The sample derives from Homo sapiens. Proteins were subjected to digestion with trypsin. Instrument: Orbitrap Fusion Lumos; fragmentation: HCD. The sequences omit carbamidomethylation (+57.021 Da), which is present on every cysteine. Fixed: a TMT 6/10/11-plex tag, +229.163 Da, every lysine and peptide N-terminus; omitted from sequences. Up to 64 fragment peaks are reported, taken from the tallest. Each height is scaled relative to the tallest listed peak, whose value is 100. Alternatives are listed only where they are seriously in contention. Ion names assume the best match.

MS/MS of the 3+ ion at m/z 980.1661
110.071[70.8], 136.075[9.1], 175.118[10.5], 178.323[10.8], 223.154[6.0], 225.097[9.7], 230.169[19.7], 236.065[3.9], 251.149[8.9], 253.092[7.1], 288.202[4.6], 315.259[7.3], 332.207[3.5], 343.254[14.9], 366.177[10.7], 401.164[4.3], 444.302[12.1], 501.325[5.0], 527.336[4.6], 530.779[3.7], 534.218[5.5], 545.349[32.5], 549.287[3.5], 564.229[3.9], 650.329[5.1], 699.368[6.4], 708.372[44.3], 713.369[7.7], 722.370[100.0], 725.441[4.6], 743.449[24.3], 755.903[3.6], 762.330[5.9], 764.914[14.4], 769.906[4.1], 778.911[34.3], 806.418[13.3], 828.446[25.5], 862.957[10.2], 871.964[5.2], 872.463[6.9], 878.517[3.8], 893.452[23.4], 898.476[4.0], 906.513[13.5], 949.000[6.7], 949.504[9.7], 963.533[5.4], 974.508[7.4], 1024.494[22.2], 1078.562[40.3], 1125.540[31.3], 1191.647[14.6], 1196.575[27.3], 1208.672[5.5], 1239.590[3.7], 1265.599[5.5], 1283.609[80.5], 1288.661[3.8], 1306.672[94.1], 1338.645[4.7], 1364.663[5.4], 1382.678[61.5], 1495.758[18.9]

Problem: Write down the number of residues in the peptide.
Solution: Number of residues: 25.

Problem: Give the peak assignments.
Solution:
175.118 → y1
288.202 → y2
549.287 → y4
650.329 → y5
806.418 → y7
893.452 → y8
1024.494 → y9
1125.540 → y10
1196.575 → y11
1283.609 → y12
1382.678 → y13
1495.758 → y14
343.254 → b1
444.302 → b2
545.349 → b3
743.449 → b5
906.513 → b6
963.533 → b7
1078.562 → b8
1191.647 → b9
1306.672 → b10
722.370 → b11++
778.911 → b12++
828.446 → b13++
871.964 → b14++
1265.599 → y12-H2O
1364.663 → y13-H2O
1239.590 → y23-NH3++
527.336 → b3-H2O
725.441 → b5-H2O
1288.661 → b10-H2O
713.369 → b11-H2O++
769.906 → b12-H2O++
862.957 → b14-H2O++
898.476 → b15-H2O++
949.000 → b16-H2O++
315.259 → a1
878.517 → a6
223.154 → internal HL-CO
225.097 → internal N[Deamidated]H-CO
251.149 → internal HL
253.092 → internal N[Deamidated]H
366.177 → internal LN[Deamidated]H
401.164 → internal GDLN[Deamidated]
534.218 → internal PTYGD
110.071 → imm(H)
136.075 → imm(Y)
230.169 → intact tag
872.463 → b14++ isotope
949.504 → b16-H2O++ isotope

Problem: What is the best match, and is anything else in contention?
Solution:
1. LTTPTYGDLN[Deamidated]HLVSATMSGVTTCLR, 99%

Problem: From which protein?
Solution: Tubulin beta-4A chain (TUBB4A, P04350), residues 217 to 241; number of other genes with the same peptide: 4.

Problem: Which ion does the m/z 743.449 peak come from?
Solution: The signal at m/z 743.449 corresponds to b5, namely the first 5 residues (LTTPT), charge 1+.

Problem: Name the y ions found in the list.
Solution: y1, y2, y4, y5, y7, y8, y9, y10, y11, y12, y13 and y14.

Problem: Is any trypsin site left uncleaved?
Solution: No, none.